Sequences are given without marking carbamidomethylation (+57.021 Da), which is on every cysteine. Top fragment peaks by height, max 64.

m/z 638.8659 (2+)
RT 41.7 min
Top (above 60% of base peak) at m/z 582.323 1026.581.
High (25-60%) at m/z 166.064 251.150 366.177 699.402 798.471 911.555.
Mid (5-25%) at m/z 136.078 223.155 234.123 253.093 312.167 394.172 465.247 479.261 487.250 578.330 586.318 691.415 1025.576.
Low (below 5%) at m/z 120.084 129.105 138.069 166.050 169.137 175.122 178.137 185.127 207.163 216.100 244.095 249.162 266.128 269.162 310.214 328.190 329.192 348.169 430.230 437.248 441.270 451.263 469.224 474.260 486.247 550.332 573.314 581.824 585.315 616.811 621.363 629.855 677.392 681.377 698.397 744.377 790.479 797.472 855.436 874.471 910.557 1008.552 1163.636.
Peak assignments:
  185.127 y1 +R(+10)
  430.230 y4 +GST
  487.250 y5 +G
  586.318 y6 +V
  699.402 y7 +L
  798.471 y8 +V
  911.555 y9 +I
  1026.581 y10 +D
  1163.636 y11 +H
  582.323 y11^2
  251.150 b2 +IH
  366.177 b3 +D
  479.261 b4 +I
  578.330 b5 +V
  691.415 b6 +L
  790.479 b7 +V
  573.314 y11-18^2
  348.169 b3-18
  223.155 a2
  451.263 a4
  550.332 a5
  629.855 precursor-18^2
  253.093 int. HD
  328.190 int. DIV
  441.270 int. DIVL
  465.247 int. HDIV
Possible sequences:
1) IHDIVLVGGSTR(+10) (0.50)
2) IHDLVLVGGSTR(+10) (0.50)
The sequence fits with Ile and with Leu.
Precursor neutral mass: 1275.717 Da

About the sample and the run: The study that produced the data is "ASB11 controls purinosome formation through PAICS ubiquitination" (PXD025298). The specimen is from Homo sapiens. The study asks how the E3 ligase adaptor ASB11 controls purinosome formation through ubiquitination of the purine synthesis enzyme PAICS. Cells overexpressing ASB11 (heavy SILAC) or an empty vector (light SILAC) were treated with MG132 and mixed, and ubiquitinated peptides were enriched to map ASB11 substrates. SILAC-labelled (Arg10/Lys6 vs light) human kidney cells treated with 1 mM MG132 for 16 h; urea lysis, Lys-C/trypsin digestion, anti-K-ε-GG ubiquitin remnant enrichment, nanoLC-MS/MS on Orbitrap Elite. Sample details: material: kidney cells; treatment: proteasome inhibitor MG132; dose: 1 mM; time: 16 hours; medium: SILAC DMEM with 10% dialyzed fetal bovine serum; extract: K-ε-GG ubiquitin remnant peptide enrichment; method: SILAC (heavy Arg10/Lys6 vs light), Orbitrap Elite; silac mix: ASB11 overexpression (heavy) vs empty vector (light). Digest: trypsin. Spectra were acquired by HCD fragmentation.